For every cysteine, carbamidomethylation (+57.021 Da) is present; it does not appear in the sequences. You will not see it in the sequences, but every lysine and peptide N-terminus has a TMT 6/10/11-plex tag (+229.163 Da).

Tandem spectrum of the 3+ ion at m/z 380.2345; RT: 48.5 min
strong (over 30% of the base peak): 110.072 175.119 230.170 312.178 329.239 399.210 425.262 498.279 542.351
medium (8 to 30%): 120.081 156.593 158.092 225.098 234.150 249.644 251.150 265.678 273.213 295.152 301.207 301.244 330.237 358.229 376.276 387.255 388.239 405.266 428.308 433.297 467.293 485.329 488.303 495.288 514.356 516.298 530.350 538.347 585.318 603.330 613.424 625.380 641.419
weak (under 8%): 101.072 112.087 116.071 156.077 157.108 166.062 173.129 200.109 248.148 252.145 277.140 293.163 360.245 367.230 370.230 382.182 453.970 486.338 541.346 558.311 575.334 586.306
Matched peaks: 175.12 (y1+ +R), 312.18 (y2+ +H), 156.59 (y2++), 399.21 (y3+ +S), 200.11 (y3++), 498.28 (y4+ +V), 249.64 (y4++), 329.24 (b1+ +V), 428.31 (b2+ +V), 485.33 (b3+ +G), 542.35 (b4+ +G), 641.42 (b5+ +V), 157.11 (y1-H2O+), 158.09 (y1-NH3+), 295.15 (y2-NH3+), 382.18 (y3-NH3+), 301.24 (a1+), 514.36 (a4+), 613.42 (a5+), 225.10 (internal-SH), 110.07 (imm(H)), 112.09 (imm(R-NH3)), 230.17 (intact tag)
Possible peptides:
1. VVGGVVSHR [99%]
Modifications: only the fixed ones
Cleavages seen: 8 of 8
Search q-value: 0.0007
Source protein: Fibulin-1 (FBLN1, A0A8P0P8W2)
Order taken from the database: none

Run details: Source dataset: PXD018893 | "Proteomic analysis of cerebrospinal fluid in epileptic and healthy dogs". The sample material stems from Canis lupus familiaris. Sample conditions: material: cerebrospinal fluid. The enzyme used for digestion was trypsin. Source instrument: Q Exactive Plus.